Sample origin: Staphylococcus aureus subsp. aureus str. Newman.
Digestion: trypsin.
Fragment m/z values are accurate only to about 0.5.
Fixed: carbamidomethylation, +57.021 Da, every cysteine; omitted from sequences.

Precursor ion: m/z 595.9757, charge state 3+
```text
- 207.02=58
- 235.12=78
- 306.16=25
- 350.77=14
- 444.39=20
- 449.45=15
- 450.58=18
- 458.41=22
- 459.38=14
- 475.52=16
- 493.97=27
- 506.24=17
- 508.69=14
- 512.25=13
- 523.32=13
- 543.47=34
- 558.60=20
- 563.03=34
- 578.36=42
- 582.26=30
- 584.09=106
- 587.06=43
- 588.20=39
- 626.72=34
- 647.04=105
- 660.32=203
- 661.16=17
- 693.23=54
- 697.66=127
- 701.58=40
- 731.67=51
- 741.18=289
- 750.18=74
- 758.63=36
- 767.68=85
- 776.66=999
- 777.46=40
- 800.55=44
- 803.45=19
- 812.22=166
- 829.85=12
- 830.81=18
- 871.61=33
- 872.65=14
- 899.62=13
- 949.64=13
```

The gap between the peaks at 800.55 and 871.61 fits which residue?
Observed difference: 71.06. Matching residue: alanine (A). Residue mass: 71.04.

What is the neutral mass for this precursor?
Neutral mass: 1784.905 Da; formula: (m/z − 1.00728) × 3.

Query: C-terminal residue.
K, lysine.

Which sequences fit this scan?
YAASTGQHVAVIEQSPK
Posterior probability: 99%
Alternative assignments: n/a

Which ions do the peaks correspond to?
  235.12 b(2)
  306.16 b(3)
  458.41 b(9)++
  493.97 b(10)++
  543.47 b(11)++
  647.04 y(12)++
  697.66 y(13)++
  701.58 y(6)
  741.18 y(14)++
  767.68 y(15)-H2O++
  776.66 y(15)++
  800.55 y(7)
  812.22 y(16)++
  871.61 y(8)
  872.65 y(8) isotope

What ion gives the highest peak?
m/z 776.66: y(15)++, the last 15 residues (ASTGQHVAVIEQSPK), charge 2+.